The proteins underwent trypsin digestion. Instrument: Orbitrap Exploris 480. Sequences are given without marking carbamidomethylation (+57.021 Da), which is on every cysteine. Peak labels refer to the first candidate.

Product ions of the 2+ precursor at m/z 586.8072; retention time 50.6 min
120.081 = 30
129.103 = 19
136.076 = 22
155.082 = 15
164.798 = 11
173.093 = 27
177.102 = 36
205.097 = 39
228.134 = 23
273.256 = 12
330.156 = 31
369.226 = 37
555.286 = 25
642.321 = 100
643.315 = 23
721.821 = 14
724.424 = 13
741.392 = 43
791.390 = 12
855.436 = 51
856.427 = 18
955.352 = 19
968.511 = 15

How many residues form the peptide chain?
Length: 11 residues.

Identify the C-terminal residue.
That is proline (P).

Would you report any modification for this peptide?
The answer is no.

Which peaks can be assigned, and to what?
{"120.081": "Imm-F", "177.102": "a2", "205.097": "b2", "228.134": "internal LN", "369.226": "y3", "555.286": "y5", "642.321": "y6", "741.392": "y7", "855.436": "y8", "968.511": "y9"}

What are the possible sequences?
GFLNVSGEPRP, probability 99%